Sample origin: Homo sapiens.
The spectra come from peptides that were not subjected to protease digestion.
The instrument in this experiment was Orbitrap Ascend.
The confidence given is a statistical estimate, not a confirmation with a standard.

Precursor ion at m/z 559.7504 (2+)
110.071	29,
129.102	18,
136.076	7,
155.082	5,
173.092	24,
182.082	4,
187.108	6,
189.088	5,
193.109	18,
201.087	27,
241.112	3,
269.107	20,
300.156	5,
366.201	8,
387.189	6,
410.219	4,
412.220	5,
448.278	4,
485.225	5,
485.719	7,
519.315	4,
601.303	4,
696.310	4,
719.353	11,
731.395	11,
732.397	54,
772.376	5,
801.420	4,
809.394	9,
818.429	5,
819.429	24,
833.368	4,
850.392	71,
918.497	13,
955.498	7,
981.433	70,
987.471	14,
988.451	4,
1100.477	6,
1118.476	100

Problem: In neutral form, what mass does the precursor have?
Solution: (m/z − 1.00728) × 2 = 1117.486 Da.

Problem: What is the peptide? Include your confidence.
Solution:
* HMMIRGENM 99%

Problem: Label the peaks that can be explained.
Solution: 850.392 -> y7 | 981.433 -> y8 | 110.071 -> H immonium | 269.107 -> b2 | 719.353 -> y6 | 485.225 -> b8²⁺ | 833.368 -> y7-NH3 | 241.112 -> a2
Probably co-isolated: AEVSPDAKTSL, 2+, precursor 559.29. Ions: 201.087 -> b2 | 300.156 -> b3 | 387.189 -> b4 | 448.278 -> y4 | 519.315 -> y5 | 731.395 -> y7 | 818.429 -> y8